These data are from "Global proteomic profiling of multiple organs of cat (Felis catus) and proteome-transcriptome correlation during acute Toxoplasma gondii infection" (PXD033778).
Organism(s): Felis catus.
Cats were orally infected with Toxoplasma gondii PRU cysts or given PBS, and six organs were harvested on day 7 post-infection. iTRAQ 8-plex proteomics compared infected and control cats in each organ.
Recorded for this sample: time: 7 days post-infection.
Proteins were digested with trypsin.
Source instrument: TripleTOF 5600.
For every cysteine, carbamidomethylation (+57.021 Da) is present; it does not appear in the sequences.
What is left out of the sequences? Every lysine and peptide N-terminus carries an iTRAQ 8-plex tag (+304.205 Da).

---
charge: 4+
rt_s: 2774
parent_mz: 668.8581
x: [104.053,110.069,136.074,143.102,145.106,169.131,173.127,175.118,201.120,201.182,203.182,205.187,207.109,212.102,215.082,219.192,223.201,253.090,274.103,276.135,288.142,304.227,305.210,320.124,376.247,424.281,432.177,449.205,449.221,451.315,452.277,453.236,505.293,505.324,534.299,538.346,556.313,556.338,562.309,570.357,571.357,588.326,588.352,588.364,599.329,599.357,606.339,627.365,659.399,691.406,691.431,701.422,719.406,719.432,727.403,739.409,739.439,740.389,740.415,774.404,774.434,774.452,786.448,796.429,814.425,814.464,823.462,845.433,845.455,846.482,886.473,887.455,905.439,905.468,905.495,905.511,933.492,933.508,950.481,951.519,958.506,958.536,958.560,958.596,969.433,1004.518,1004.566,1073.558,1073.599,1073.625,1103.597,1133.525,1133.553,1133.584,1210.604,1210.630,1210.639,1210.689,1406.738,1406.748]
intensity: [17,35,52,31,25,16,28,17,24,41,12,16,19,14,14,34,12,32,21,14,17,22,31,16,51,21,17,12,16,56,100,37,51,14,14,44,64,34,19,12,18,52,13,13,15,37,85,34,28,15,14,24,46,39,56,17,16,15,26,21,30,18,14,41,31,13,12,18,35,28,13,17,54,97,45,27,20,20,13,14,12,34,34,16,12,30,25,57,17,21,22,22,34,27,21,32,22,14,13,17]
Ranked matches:
  AETLMTVTDPVHDIAFAPNLGR (confident)
Precursor error: +3.2 ppm | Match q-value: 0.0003 | Observed mass: 2671.403 Da | Residues the ladder does not order: M5-T6, V7-D9, P10-V11, P18-G21
Fragment annotation: b14-H2O²⁺ 905.468, b3 606.339, y5 556.313, y10 1073.558, b3-H2O 588.326, b1 376.247, b2 505.293, b4 719.432, y8 845.455, immonium H 110.069, y6 627.365, y9 958.536, y11 1210.630, intact tag 305.210, y7 774.434, b4-H2O 701.422, b6-H2O 933.508, y1 175.118, y13 1406.748, immonium M 104.053, a4 691.431, b6 951.519